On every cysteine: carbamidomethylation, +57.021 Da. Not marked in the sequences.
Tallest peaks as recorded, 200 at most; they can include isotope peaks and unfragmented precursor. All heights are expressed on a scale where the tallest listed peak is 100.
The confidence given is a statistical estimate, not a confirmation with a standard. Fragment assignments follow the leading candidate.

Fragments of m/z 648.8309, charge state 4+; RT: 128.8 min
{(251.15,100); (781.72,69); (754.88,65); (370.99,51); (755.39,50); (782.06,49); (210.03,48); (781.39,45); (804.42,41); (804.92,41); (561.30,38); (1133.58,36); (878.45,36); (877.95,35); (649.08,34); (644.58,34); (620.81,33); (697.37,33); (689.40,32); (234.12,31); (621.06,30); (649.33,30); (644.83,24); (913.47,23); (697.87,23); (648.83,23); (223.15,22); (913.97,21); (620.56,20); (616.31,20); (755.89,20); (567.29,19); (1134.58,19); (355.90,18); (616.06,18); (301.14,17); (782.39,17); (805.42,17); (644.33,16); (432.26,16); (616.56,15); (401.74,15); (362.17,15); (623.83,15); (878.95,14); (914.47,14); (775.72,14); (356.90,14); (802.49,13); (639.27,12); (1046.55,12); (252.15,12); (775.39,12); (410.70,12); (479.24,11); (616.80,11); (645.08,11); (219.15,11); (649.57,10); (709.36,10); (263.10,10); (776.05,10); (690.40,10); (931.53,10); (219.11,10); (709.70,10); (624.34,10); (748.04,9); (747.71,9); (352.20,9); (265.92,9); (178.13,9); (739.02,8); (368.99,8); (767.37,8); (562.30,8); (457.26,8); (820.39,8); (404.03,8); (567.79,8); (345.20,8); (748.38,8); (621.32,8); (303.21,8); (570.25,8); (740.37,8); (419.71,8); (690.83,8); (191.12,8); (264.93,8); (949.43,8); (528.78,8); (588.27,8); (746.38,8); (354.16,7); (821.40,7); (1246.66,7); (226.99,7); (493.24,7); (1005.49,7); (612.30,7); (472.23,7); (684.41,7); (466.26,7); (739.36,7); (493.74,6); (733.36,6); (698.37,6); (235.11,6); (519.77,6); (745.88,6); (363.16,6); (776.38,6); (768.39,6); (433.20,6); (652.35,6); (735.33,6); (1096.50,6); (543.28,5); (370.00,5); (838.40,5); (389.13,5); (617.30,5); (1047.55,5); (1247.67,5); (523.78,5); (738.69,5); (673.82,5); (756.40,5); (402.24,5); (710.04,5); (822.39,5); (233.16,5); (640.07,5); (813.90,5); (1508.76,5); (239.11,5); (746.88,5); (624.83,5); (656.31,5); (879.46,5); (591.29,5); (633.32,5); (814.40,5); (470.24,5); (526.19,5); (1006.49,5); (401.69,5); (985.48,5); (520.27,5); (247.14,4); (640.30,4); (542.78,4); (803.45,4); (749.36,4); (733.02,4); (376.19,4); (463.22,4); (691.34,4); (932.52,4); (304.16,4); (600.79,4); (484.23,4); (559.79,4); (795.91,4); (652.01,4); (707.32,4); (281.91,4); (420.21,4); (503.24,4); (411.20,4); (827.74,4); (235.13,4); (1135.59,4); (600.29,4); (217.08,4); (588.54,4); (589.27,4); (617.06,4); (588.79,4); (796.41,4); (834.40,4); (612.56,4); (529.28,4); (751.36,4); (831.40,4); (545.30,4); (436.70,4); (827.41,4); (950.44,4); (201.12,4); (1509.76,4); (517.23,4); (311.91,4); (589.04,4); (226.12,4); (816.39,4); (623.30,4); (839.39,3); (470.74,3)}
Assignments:
| m/z | ion |
|---|---|
| 401.74 | y7^2 |
| 402.24 | y7^2 iso1 |
| 457.26 | y8-H2O^2 |
| 466.26 | y8^2 |
| 523.78 | b9^2 |
| 620.56 | y21^4 |
| 620.81 | y21^4 iso1 |
| 621.06 | y21^4 iso2 |
| 644.33 | p-H2O^4 |
| 644.58 | p-NH3^4 |
| 644.83 | y11^2 |
| 648.83 | p^4 |
| 649.08 | p^4 iso1 |
| 649.33 | p^4 iso2 |
| 709.36 | y12^2 |
| 749.36 | b19^3 |
| 802.49 | y7 |
| 804.42 | b7 |
| 805.42 | b7 iso1 |
| 831.40 | b14^2 |
| 931.53 | y8 |
| 1046.55 | b9 |
| 1047.55 | b9 iso1 |
Call: LAM[Oxidation]SKKEELEEELDEAVERSLK
Certainty: 90%
Alternatives: nothing close
Modifications: oxidation on M3 | Formula: C109H186N28O42S | Theoretical neutral mass: 2591.3000 Da | Bonds covered: 8 of 21 | Source protein: Neuroendocrine convertase 2 (PCSK2, P16519) | Protein positions: 611-632 | Species: Homo sapiens | Residues the ladder does not order: A2-E7, E8-L9, E12-D14, A16-R19, S20-K22

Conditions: The study covers Homo sapiens and Mus musculus. The digest was prepared with trypsin. The experiment used Q Exactive as its mass spectrometer.